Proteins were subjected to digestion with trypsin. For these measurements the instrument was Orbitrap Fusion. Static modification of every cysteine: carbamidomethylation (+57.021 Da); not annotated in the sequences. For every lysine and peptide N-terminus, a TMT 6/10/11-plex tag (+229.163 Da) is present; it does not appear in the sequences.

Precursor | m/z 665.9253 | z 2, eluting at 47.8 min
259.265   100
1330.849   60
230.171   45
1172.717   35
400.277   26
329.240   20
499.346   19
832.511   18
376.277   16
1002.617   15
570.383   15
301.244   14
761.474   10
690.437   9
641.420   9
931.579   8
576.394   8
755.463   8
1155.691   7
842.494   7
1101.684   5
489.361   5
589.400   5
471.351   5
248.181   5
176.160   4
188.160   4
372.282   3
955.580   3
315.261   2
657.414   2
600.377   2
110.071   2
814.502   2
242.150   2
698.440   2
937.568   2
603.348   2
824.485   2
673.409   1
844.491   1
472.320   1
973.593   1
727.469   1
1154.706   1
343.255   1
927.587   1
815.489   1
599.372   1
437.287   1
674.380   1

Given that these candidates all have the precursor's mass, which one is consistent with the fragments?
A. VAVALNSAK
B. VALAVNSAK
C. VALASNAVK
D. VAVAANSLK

Which one? D, VAVAANSLK. Series b and y, matched ions: 10 for A, 6 for B, 6 for C and 16 for D.

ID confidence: 99%
Peak identities: 230.171 cleaved tag, 242.150 int. AVA, 301.244 a1, 329.240 b1, 372.282 a2, 376.277 y1, 400.277 b2, 471.351 a3, 489.361 y2, 499.346 b3, 570.383 b4, 576.394 y3, 641.420 b5, 657.414 prec-NH3 2+, 673.409 y4-NH3, 690.437 y4, 727.469 a6, 755.463 b6, 761.474 y5, 814.502 y6-H2O, 815.489 y6-NH3, 824.485 b7-H2O, 832.511 y6, 842.494 b7, 927.587 a8, 931.579 y7, 937.568 b8-H2O, 955.580 b8, 1002.617 y8, 1330.849 prec